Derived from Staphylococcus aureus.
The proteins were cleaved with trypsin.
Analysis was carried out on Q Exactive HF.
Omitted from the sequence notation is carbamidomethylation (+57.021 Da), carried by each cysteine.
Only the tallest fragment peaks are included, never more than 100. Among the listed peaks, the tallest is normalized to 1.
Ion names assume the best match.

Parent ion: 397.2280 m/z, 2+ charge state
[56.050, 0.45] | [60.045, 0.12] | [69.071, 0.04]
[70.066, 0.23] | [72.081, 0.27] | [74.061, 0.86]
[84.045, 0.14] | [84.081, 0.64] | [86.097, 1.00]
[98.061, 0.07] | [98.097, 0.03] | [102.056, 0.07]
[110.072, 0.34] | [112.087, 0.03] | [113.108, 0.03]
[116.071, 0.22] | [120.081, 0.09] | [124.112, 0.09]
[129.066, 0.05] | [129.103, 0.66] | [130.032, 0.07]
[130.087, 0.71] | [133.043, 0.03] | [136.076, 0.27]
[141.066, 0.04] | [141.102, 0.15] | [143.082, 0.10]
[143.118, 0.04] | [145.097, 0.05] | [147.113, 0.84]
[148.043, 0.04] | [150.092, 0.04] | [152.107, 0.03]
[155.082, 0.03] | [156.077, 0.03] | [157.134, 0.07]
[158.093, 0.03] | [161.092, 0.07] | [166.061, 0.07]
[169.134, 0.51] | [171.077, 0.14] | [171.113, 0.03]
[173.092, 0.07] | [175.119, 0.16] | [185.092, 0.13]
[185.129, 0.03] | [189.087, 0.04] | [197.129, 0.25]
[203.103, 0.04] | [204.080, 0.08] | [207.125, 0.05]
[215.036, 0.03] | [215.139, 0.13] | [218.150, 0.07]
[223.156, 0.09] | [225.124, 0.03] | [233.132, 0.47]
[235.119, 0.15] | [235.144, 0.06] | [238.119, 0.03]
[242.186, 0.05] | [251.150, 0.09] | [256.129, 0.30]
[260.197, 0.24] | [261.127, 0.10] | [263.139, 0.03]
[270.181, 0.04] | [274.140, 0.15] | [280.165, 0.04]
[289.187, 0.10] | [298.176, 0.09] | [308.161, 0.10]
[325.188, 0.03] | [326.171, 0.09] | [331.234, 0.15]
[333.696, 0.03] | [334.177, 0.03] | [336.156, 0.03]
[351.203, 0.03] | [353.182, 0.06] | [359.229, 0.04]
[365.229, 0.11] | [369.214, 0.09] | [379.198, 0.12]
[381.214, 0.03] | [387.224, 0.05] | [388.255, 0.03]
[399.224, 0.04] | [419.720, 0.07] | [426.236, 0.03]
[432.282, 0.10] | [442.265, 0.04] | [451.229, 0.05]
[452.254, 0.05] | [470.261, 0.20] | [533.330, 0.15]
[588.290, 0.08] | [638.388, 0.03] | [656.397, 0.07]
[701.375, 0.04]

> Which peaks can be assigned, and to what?
imm. T	74.061
imm. K-NH3	84.081
imm. L/I	86.097
y1-H2O	129.103
y1-NH3	130.087
y1	147.113
b2-CH4SO	197.129
a2	233.132
y2-H2O	242.186
internal TTA-H2O	256.129
y2	260.197
b2	261.127
internal TTA	274.140
b3-CH4SO	298.176
y3	331.234
a3	334.177
p-CH4SO^2+	365.229
internal LTTA	387.224
b4-CH4SO	399.224
y4	432.282
b5-CH4SO	470.261
y5	533.330

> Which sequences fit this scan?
{"M(ox)LTTAIK": "99%"}

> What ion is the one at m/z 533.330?
Identity of m/z 533.330: y5 - the last 5 residues (TTAIK), charge 1+.

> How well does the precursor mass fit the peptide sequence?
The error is -0.1 ppm, given a calculated m/z of 397.2280.